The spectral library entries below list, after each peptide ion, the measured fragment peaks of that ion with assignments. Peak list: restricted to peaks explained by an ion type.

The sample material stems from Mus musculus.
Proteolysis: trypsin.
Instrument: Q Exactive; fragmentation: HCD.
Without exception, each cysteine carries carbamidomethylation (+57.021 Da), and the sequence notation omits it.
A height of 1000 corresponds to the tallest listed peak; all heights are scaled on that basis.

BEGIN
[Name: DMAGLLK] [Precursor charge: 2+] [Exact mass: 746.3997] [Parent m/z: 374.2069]
|| mz || rel. int. || Annotation ||
|| 84.081 || 222 || imm. K-17 ||
|| 86.096 || 1000 || imm. L/I ||
|| 88.039 || 145 || a1 ||
|| 104.053 || 148 || imm. M ||
|| 129.065 || 22 || internal AG ||
|| 129.102 || 361 || y1-18 ||
|| 130.086 || 185 || y1-17 ||
|| 143.117 || 41 || internal GL-28 ||
|| 147.112 || 357 || y1 ||
|| 171.112 || 49 || internal GL ||
|| 199.179 || 47 || internal LL-28 ||
|| 219.079 || 959 || a2 ||
|| 227.174 || 20 || internal LL ||
|| 229.062 || 48 || b2-18 ||
|| 242.149 || 401 || internal AGL ||
|| 242.185 || 71 || y2-18 ||
|| 247.073 || 158 || b2 ||
|| 260.196 || 328 || y2 ||
|| 355.232 || 44 || internal AGLL ||
|| 430.300 || 227 || y4 ||
|| 501.336 || 680 || y5 ||
END
Estimated confidence: 90%

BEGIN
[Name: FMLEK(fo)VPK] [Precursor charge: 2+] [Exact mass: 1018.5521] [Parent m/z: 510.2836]
|| mz || rel. int. || Annotation ||
|| 72.081 || 149 || imm. V ||
|| 84.045 || 50 || imm. E-18 ||
|| 84.081 || 98 || imm. K-17 ||
|| 86.097 || 469 || imm. L/I ||
|| 104.053 || 71 || imm. M ||
|| 120.081 || 1000 || imm. F ||
|| 129.102 || 134 || y1-18 ||
|| 130.086 || 53 || y1-17 ||
|| 147.112 || 118 || y1 ||
|| 197.128 || 21 || internal VP ||
|| 215.138 || 24 || internal LE-28 ||
|| 226.154 || 98 || y2-18 ||
|| 228.171 || 22 || internal K(fo)V-28 ||
|| 243.134 || 25 || internal LE ||
|| 244.165 || 494 || y2 ||
|| 251.120 || 656 || a2 ||
|| 256.165 || 21 || internal K(fo)V ||
|| 268.128 || 40 || internal EK(fo)-18 ||
|| 279.115 || 188 || b2 ||
|| 286.139 || 50 || internal EK(fo) ||
|| 343.233 || 84 || y3 ||
|| 385.207 || 63 || internal EK(fo)V ||
|| 399.223 || 456 || internal LEK(fo) ||
|| 498.291 || 138 || internal LEK(fo)V ||
|| 499.321 || 87 || y4 ||
|| 530.264 || 47 || internal MLEK(fo) ||
|| 610.349 || 19 || y5-18 ||
|| 628.364 || 185 || y5 ||
|| 741.447 || 365 || y6 ||
|| 872.484 || 77 || y7 ||
END
Estimated confidence: 90%